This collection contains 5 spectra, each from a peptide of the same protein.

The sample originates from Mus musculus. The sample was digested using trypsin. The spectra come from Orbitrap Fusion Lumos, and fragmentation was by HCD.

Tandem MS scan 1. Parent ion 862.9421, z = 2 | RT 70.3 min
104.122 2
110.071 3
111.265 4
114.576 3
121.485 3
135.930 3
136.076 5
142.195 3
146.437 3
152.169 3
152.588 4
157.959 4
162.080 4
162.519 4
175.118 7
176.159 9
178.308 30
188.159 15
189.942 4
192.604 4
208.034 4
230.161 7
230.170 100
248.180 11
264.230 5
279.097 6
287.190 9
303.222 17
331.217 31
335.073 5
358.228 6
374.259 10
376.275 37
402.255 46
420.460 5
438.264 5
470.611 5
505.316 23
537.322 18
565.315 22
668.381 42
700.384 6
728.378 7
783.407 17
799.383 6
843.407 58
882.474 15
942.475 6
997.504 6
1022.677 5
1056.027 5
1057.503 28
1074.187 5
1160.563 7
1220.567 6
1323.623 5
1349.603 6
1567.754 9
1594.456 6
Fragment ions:
376.275: y1
505.316: y2
668.381: y3
783.407: y4
882.474: y5
997.504: y6
1160.563: y7
1323.623: y8
331.217: b1
402.255: b2
565.315: b3
728.378: b4
843.407: b5
942.475: b6
1057.503: b7
1220.567: b8
1349.603: b9
303.222: a1
374.259: a2
537.322: a3
700.384: a4
279.097: internal YD
136.076: imm Y
230.170: intact tag
Proposed peptide: [TMT6plex]-TAYYDVDYEK[TMT6plex]
Confidence: firm, 99%

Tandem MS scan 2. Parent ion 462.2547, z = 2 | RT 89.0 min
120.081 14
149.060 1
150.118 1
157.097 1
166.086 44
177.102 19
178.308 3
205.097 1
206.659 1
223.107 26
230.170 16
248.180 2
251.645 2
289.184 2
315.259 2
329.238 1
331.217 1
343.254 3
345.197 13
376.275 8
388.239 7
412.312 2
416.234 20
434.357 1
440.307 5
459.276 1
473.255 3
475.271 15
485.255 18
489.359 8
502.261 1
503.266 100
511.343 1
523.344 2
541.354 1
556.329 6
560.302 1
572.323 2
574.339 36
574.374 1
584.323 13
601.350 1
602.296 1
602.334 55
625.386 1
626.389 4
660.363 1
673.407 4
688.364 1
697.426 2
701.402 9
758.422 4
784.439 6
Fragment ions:
166.086: y1
223.107: y2
345.197: b1
416.234: b2
503.266: b3
602.334: b4
701.402: b5
758.422: b6
205.097: y2-H2O
485.255: b3-H2O
584.323: b4-H2O
388.239: a2
475.271: a3
574.339: a4
673.407: a5
157.097: internal VG
120.081: imm F
230.170: intact tag
Proposed peptide: [TMT6plex]-DASVVGF
Confidence: firm, 99%

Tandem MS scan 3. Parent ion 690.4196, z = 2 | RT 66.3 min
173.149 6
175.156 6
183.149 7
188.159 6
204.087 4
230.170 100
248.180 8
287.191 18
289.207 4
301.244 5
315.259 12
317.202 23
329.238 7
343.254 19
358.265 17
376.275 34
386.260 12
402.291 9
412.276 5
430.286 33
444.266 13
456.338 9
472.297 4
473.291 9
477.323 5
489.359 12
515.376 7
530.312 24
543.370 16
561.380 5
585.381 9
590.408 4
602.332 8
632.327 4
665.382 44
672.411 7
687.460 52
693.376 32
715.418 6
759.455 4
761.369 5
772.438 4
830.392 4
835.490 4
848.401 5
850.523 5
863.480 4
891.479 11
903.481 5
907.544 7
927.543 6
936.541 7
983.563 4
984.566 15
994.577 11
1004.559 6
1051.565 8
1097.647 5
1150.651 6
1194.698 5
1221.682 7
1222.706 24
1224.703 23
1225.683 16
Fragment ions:
376.275: y1
489.359: y2
590.408: y3
687.460: y4
850.523: y5
907.544: y6
994.577: y7
287.191: b1
386.260: b2
473.291: b3
530.312: b4
693.376: b5
891.479: b7
1004.559: b8
358.265: a2
665.382: a5
863.480: a7
230.170: intact tag
Proposed peptide: [TMT6plex]-GVSGYPTLK[TMT6plex]
Confidence: firm, 99%

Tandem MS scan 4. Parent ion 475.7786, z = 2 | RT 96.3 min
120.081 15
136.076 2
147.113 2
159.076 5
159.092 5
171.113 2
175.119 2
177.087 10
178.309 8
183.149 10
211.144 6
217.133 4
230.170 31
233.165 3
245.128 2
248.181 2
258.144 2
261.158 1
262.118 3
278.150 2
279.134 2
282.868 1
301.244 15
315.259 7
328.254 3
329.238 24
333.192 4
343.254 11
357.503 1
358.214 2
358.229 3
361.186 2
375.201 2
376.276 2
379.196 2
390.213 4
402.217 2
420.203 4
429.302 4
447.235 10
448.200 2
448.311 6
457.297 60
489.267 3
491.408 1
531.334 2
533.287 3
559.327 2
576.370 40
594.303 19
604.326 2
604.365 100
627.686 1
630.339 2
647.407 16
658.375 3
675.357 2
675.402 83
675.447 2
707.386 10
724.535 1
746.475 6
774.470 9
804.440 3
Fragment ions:
177.087: y2
343.254: b1
457.297: b2
604.365: b3
675.402: b4
774.470: b5
159.076: y2-H2O
258.144: y3-H2O
658.375: b4-NH3
315.259: a1
429.302: a2
576.370: a3
647.407: a4
746.475: a5
171.113: internal AV
262.118: internal NF
120.081: imm F
230.170: intact tag
Proposed peptide: [TMT6plex]-LNFAVAS
Confidence: good, 85%

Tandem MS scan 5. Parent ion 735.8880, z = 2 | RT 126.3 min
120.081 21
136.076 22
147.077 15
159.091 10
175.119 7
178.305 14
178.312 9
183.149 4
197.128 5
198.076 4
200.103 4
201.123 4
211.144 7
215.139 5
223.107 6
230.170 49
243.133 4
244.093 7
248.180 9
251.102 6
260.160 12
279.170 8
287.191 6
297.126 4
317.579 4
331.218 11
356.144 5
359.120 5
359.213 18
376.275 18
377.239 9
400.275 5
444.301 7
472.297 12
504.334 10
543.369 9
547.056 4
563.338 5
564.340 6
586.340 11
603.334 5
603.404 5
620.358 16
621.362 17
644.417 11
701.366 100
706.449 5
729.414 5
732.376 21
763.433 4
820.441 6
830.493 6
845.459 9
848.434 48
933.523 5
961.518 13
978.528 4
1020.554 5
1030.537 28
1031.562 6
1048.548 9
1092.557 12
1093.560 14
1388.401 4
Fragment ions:
147.077: y1
260.160: y2
359.213: b1
472.297: b2
586.340: b3
701.366: b4
848.434: b5
961.518: b6
1048.548: b7
243.133: y2-NH3
1030.537: b7-H2O
331.218: a1
444.301: a2
820.441: a5
933.523: a6
1020.554: a7
201.123: internal IS
223.107: internal SY-CO
251.102: internal SY
120.081: imm F
136.076: imm Y
230.170: intact tag
Proposed peptide: [TMT6plex]-ELNDFISYLQ
Confidence: firm, 99%

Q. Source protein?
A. Protein disulfide-isomerase A3 (Pdia3, P27773).

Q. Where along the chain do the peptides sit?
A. GVSGYPTLK (96-104), DASVVGF (153-159), TAYYDVDYEK (262-271), LNFAVAS (297-303), ELNDFISYLQ (472-481).

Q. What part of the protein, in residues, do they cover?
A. They account for 43 of the protein's 505 residues (9%).